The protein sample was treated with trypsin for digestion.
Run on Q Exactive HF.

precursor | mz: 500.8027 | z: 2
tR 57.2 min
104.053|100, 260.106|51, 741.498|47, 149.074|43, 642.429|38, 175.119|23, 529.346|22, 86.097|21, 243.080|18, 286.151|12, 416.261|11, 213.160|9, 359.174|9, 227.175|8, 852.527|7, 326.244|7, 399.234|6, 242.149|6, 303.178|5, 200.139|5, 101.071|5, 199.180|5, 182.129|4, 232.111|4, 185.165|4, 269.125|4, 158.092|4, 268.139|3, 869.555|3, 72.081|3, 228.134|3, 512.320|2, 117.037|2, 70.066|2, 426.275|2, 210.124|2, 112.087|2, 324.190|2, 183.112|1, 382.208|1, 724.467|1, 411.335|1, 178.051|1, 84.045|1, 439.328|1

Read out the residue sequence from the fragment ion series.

Since the precursor at m/z 500.8027 has charge 2+, its neutral mass is 999.591 Da.

Reading from the C-terminal end, the y series starts at water plus a proton (19.018):
y1 175.119: +156.101 = R
y2 303.178: +128.059 = Q
y3 416.261: +113.083 = L/I
y4 529.346: +113.085 = L/I
y5 642.429: +113.083 = L/I
y6 741.498: +99.069 = V
y7 869.555: +128.057 = Q
Whole peptide (MH+) minus the last y ion: 131.04 = M

The b series is read from the N-terminus and starts from a proton (1.007):
b2 260.106: +259.099 = possibly C(+57.02) + V, or M + Q
b3 359.174: +99.068 = V

MQVILLQR matches; calculated mass 999.590 Da. The steps do not tell L from I, so the letters chosen there are not shown by the ladders.

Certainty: 99%
Marked peaks: y1 (175.119), y2 (303.178), y3 (416.261), y4 (529.346), y5 (642.429), y6 (741.498), y7 (869.555), b2 (260.106), b3 (359.174), y1-NH3 (158.092), y2-NH3 (286.151), y3-NH3 (399.234), y4-NH3 (512.320), y6-NH3 (724.467), y7-NH3 (852.527), b2-NH3 (243.080), a2 (232.111), internal VI-CO (185.165), internal IL-CO (199.180), internal QV-CO (200.139), internal VI (213.160), internal IL (227.175), internal QV (228.134), internal LQ (242.149), internal VIL (326.244), internal VILL (439.328), imm. V (72.081), imm. Q-NH3 (84.045), imm. L/I (86.097), imm. Q (101.071), imm. M (104.053), imm. R-NH3 (112.087)